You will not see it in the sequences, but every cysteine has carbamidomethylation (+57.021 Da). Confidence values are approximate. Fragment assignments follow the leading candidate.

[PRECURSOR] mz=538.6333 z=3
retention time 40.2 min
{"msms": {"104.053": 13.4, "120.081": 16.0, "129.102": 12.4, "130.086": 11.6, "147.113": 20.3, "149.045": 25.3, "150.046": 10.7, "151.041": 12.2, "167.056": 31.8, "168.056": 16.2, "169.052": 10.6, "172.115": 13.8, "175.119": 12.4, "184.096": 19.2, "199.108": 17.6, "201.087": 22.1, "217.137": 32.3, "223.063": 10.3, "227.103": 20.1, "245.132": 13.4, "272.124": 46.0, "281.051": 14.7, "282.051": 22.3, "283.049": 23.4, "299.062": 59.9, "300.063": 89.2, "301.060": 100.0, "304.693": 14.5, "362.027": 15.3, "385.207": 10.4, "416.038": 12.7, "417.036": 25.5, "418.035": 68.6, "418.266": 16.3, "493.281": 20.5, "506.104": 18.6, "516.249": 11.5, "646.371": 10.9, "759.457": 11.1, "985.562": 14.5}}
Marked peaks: y1 (147.11) | y4 (418.27) | y5 (646.37) | y6 (759.46) | y8 (985.56) | y8++ (493.28) | b2 (245.13) | b5 (516.25) | y1-H2O (129.10) | y1-NH3 (130.09) | a2 (217.14) | imm(M) (104.05)
Interpretation: MIAEAIPELK[+100.0160]ASIK
Estimated confidence: 0.99
Elemental formula: C72H124N16O23S
Calculated monoisotopic mass: 1612.8746 Da
Error: +2.2 ppm
Intensity explained: 20%
Bonds covered: 7 of 13
Protein: Malate dehydrogenase, mitochondrial (Mdh2, P08249)
Observed mass: 1612.878 Da
Residues whose order the peaks leave open: M1-I2, A3-A5, P7-E8, A11-I13

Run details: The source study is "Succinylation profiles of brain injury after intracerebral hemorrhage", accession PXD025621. Material from Mus musculus was analysed. Brain tissue lysed in urea buffer with nicotinamide and trichostatin A, trypsin-digested, succinyllysine peptides enriched with antibody beads, C18 ZipTip desalting; EASY-nLC 1200 reverse-phase gradient, Q Exactive HF(-X) data-dependent HCD, label-free quantification. Protease used: trypsin. MS instrument: Q Exactive HF | fragmentation: HCD.